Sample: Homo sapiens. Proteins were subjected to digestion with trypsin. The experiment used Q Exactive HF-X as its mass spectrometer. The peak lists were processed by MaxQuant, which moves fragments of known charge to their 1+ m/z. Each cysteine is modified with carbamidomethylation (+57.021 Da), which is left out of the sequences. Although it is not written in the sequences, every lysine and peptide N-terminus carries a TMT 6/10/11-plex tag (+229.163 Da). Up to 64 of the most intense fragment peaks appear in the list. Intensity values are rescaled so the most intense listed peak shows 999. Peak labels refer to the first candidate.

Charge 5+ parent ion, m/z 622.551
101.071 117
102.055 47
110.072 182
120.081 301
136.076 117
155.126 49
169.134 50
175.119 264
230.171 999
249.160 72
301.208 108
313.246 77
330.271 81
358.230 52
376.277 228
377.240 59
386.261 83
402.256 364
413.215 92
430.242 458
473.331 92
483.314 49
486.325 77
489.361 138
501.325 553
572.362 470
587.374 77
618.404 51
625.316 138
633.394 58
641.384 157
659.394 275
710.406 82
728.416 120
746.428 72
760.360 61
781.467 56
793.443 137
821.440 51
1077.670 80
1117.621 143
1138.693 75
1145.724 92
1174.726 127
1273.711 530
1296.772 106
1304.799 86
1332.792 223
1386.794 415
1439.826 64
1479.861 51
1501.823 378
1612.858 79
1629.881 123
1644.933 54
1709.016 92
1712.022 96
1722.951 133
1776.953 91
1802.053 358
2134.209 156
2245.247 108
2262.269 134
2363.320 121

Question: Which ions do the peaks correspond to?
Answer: 175.119 y1 +R | 430.242 y4 +PSA | 760.360 y7 +NSE | 1117.621 y8 +K | 1273.711 y10 +GV | 1386.794 y11 +L | 1501.823 y12 +D | 1629.881 y13 +Q | 1776.953 y14 +F | 2134.209 y15 +K | 2262.269 y16 +Q | 2363.320 y17 +T | 301.208 b1 +A | 402.256 b2 +T | 501.325 b3 +V | 572.362 b4 +A | 659.394 b5 +S | 746.428 b6 +S | 1332.792 b9 +TQK | 1479.861 b10 +F | 1722.951 b12 +QD | 413.215 y4-17 | 1612.858 y13-17 | 2245.247 y16-17 | 483.314 b3-18 | 641.384 b5-18 | 728.416 b6-18 | 473.331 a3 | 1304.799 a9 | 486.325 internal QK | 587.374 internal TQK | 633.394 internal QKF | 101.071 imm Q | 102.055 imm E | 120.081 imm F | 230.171 cleaved tag

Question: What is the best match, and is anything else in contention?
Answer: ATVASSTQKFQDLGVKNSEPSAR (99%)

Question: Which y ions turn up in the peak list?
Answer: y1, y4, y7, y8, y10, y11, y12, y13, y14, y15, y16 and y17.

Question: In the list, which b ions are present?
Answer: b1, b2, b3, b4, b5, b6, b9, b10 and b12.

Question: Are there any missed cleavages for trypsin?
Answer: Missed sites: 2, after K9 and K16.